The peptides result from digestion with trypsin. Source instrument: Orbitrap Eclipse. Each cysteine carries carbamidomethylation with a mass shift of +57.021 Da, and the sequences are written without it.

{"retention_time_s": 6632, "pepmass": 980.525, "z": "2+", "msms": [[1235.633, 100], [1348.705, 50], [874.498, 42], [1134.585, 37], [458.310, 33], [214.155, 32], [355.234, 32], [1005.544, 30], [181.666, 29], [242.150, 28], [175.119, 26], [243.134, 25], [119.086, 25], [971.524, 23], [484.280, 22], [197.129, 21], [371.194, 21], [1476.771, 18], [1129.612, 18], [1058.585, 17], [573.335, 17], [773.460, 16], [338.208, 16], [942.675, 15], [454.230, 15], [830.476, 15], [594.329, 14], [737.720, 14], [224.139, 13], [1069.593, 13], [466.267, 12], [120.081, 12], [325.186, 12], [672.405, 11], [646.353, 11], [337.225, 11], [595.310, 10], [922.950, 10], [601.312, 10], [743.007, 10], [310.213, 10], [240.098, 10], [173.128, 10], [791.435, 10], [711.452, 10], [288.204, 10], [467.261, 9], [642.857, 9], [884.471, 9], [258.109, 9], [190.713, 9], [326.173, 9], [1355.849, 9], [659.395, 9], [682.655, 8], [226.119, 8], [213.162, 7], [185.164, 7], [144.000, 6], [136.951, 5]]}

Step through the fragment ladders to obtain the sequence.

Charge 2+ and m/z 980.525 put the neutral mass of the precursor at 1959.035 Da.

We read the y series from the C-terminus, starting from water plus a proton (19.018):
y1 175.119: +156.101 = R
y2 288.204: +113.085 = L/I
y4 458.310: +170.106 = a gap that could be A + V, or G + L/I
y5 573.335: +115.025 = D
y6 672.405: +99.070 = V
y7 773.460: +101.055 = T
y8 874.498: +101.038 = T
y9 1005.544: +131.046 = M
y10 1134.585: +129.041 = E
y11 1235.633: +101.048 = T
y12 1348.705: +113.072 = L/I
y13 1476.771: +128.066 = Q
From: last y ion; to: whole peptide (MH+); difference: 483.27 = residues not identified by this step

b series, read from the N-terminus, beginning at a proton (1.007):
b2 242.150: +241.143 = a gap that could be L/I + Q
b3 355.234: +113.084 = L/I
b4 484.280: +129.046 = E

Partial sequence: [241.143 Da]LEQLTEMTTVD[170.106 Da]LR. Each L may be isoleucine.

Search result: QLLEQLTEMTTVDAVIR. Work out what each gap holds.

QL accounts for the 241.143 gap (calc. 241.143).
AV accounts for the 170.106 gap (calc. 170.106).
The whole peptide comes to 1959.035 Da, against 1959.035 measured.

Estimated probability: 99%
What each peak is:
175.119 y1
185.164 int(VI-CO)
213.162 int(VI)
214.155 a2
224.139 b2-H2O
240.098 int(EQ-H2O)
242.150 b2
243.134 int(LE)
258.109 int(EQ)
288.204 y2
337.225 b3-H2O
338.208 b3-NH3
355.234 b3
371.194 int(LEQ)
458.310 y4
466.267 b4-H2O
484.280 b4
573.335 y5
594.329 b5-H2O
595.310 b5-NH3
672.405 y6
773.460 y7
874.498 y8
971.524 parent-H2O++
1005.544 y9
1134.585 y10
1235.633 y11
1348.705 y12
1476.771 y13